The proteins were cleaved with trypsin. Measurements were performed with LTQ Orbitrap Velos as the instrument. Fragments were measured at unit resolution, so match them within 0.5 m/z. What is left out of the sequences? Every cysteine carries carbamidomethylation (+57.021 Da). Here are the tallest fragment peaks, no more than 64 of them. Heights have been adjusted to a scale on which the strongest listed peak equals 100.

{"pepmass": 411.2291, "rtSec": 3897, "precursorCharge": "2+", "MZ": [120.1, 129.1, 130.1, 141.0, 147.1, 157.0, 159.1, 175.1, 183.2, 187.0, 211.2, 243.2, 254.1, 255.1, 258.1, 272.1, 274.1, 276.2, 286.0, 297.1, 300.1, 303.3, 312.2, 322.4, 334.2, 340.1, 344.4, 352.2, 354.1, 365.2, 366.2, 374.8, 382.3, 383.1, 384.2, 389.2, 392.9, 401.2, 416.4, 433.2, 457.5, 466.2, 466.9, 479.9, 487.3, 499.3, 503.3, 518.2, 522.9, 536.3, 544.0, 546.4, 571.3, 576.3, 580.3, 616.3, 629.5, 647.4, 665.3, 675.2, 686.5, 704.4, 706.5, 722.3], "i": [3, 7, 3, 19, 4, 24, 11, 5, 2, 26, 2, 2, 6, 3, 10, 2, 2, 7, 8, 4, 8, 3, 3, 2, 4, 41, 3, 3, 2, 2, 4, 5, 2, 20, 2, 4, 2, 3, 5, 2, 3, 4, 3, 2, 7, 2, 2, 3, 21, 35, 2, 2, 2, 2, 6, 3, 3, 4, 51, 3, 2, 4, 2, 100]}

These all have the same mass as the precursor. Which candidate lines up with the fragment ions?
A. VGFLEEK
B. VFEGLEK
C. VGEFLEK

Candidate C.

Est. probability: 99%
Fragment assignments:
147.1	y1
276.2	y2
389.2	y3
536.3	y4
665.3	y5
722.3	y6
157.0	b2
286.0	b3
675.2	b6
704.4	y6-H2O
258.1	a3 or y2-H2O
120.1	immonium F